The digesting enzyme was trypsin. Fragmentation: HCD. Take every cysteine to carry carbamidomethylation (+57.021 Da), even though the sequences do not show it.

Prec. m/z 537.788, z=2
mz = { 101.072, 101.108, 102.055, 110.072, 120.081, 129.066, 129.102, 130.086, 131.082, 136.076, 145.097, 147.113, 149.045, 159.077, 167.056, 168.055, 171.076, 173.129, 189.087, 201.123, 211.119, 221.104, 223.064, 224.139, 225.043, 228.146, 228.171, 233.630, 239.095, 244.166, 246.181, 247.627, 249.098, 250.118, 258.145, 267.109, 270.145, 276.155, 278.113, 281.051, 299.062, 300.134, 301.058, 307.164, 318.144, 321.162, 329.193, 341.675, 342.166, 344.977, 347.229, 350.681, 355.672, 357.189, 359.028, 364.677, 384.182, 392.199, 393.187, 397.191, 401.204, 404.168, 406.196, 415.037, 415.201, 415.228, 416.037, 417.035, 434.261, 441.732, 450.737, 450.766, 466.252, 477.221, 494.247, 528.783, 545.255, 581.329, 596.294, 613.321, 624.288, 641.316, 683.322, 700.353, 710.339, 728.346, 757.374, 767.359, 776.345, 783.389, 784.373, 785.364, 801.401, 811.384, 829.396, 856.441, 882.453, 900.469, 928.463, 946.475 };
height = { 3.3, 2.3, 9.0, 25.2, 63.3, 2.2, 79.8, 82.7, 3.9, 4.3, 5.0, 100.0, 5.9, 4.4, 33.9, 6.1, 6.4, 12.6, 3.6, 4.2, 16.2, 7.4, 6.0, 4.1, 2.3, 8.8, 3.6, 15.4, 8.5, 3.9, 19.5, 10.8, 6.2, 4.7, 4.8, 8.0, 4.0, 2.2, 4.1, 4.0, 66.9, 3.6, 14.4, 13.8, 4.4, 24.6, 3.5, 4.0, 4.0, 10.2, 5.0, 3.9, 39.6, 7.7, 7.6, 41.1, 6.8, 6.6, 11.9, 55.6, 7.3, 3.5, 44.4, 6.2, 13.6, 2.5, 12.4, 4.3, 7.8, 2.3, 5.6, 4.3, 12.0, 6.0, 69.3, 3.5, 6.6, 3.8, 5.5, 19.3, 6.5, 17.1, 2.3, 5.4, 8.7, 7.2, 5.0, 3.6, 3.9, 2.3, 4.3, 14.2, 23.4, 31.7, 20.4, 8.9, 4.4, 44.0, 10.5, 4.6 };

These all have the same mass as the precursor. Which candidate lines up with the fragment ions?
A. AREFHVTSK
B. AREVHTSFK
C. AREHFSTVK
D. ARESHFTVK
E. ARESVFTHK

Which one? C, AREHFSTVK. Matched ions (b and y): 7 for A, 4 for B, 16 for C, 10 for D and 4 for E.

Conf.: 0.99
Fragment ions: 101.108 -> immonium K | 102.055 -> immonium E | 110.072 -> immonium H | 120.081 -> immonium F | 129.102 -> y1-H2O | 130.086 -> y1-NH3 | 147.113 -> y1 | 171.076 -> internal ST-H2O | 173.129 -> internal TV-CO | 189.087 -> internal ST | 201.123 -> internal TV | 211.119 -> b2-NH3 | 228.146 -> b2 | 228.171 -> y2-H2O | 246.181 -> y2 | 247.627 -> b4(2+) | 249.098 -> internal EH-H2O | 267.109 -> internal EH | 321.162 -> b5(2+) | 329.193 -> a3 | 347.229 -> y3 | 355.672 -> b6-H2O(2+) | 357.189 -> b3 | 364.677 -> b6(2+) | 406.196 -> b7-H2O(2+) | 415.201 -> b7(2+) | 434.261 -> y4 | 466.252 -> a4 | 477.221 -> b4-NH3 | 494.247 -> b4 | 528.783 -> precursor-H2O(2+) | 581.329 -> y5 | 613.321 -> a5 | 624.288 -> b5-NH3 | 641.316 -> b5 | 700.353 -> a6 | 710.339 -> b6-H2O | 728.346 -> b6 | 801.401 -> a7 | 811.384 -> b7-H2O | 829.396 -> b7 | 900.469 -> a8 | 928.463 -> b8